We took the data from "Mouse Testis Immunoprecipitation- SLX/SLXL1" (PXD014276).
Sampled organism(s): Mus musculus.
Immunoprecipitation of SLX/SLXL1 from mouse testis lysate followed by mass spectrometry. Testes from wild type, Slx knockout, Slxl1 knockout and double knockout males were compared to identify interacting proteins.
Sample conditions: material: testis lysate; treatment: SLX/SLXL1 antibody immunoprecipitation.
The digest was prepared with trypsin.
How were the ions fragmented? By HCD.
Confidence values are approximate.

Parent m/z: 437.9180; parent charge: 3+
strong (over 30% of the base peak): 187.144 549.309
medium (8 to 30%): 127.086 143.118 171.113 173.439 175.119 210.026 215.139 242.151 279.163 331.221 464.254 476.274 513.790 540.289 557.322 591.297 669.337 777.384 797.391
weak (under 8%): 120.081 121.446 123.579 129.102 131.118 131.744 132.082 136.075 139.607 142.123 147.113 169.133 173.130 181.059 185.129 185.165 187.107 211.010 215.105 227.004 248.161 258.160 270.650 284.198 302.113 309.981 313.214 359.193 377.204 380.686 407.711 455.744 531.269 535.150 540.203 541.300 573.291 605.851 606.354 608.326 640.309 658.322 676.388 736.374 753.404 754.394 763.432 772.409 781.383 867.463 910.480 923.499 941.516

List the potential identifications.
  TLAVLQEPERR (99%)

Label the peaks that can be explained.
m/z 175.119: y1
m/z 331.221: y2
m/z 557.322: y4
m/z 279.163: y4++
m/z 407.711: y6++
m/z 464.254: y7++
m/z 513.790: y8++
m/z 549.309: y9++
m/z 605.851: y10++
m/z 215.139: b2
m/z 540.289: y4-NH3
m/z 270.650: y4-NH3++
m/z 669.337: y5-NH3
m/z 797.391: y6-NH3
m/z 910.480: y7-NH3
m/z 455.744: y7-NH3++
m/z 187.144: a2
m/z 143.118: internal-AV-CO
m/z 171.113: internal-AV
m/z 185.129: internal-LA
m/z 242.151: internal-LQ
m/z 284.198: internal-LAV
m/z 606.354: y10++ iso1

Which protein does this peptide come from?
X-linked retinitis pigmentosa GTPase regulator-interacting protein 1 (Rpgrip1, Q9EPQ2), residues 89 to 99.